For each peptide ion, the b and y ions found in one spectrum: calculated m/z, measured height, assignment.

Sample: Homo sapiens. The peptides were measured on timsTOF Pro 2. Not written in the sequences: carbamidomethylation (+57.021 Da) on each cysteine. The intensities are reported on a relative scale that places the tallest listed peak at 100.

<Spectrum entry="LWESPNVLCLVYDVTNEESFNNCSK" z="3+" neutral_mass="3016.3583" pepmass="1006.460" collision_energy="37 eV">
<mz_values>300.171 394.175 508.218 516.245 614.749 622.261 665.272 714.807 727.341 769.330 772.320 826.409 853.852 856.362 903.386 939.493 959.928 985.404 1039.943 1096.485 1099.524 1114.447 1203.041 1212.608 1228.490 1251.567 1311.677 1329.538 1359.605 1474.740 1543.633 1688.835</mz_values>
<intensity_values>76.4 61.8 64.0 47.3 52.7 70.9 40.9 55.4 34.9 50.0 54.3 100.0 60.2 59.7 56.4 87.6 26.9 38.2 31.7 50.0 37.6 38.2 33.9 21.0 51.1 61.3 29.6 42.5 74.7 40.3 24.2 38.2</intensity_values>
<ion>"b2" "y3" "y4" "b4" "y10++" "y5" "y11++" "y12++" "b6" "y6" "y13++" "b7" "y14++" "y7" "y15++" "b8" "y16++" "y8" "y17++" "y18++" "b9" "y9" "y20++" "b10" "y10" "y21++" "b11" "y11" "y23++" "b12" "y13" "b14"</ion>
</Spectrum>

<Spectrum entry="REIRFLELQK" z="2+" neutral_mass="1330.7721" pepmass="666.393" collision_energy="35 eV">
<mz_values>286.151 517.298 630.382 777.451 1046.636 1057.615 1175.678</mz_values>
<intensity_values>100.0 55.4 58.1 79.7 60.8 50.0 27.7</intensity_values>
<ion>"b2" "y4" "y5" "y6" "y8" "b8" "y9"</ion>
</Spectrum>

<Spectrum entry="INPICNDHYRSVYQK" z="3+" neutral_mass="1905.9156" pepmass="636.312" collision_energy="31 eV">
<mz_values>228.134 325.187 438.235 540.783 598.302 624.335 655.318 712.345 735.333 735.351 780.436 791.875 840.402 880.912 897.423 943.500 1080.558</mz_values>
<intensity_values>30.6 31.8 20.0 49.7 32.1 32.9 9.4 33.5 64.7 97.1 37.9 37.4 100.0 27.6 35.3 16.8 30.6</intensity_values>
<ion>"b2" "b3" "y3" "y8++" "b5" "y5" "y10++" "b6" "y11++" "b12++" "y6" "y12++" "y13++" "b14++" "y14++" "y7" "y8"</ion>
</Spectrum>

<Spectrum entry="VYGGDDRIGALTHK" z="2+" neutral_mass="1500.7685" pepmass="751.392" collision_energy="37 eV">
<mz_values>385.219 739.446 763.337 933.442 1004.480 1218.611 1239.644 1355.670</mz_values>
<intensity_values>80.6 33.0 62.2 53.4 69.9 100.0 70.8 68.0</intensity_values>
<ion>"y3" "y7" "b7" "b9" "b10" "b12" "y12" "b13"</ion>
</Spectrum>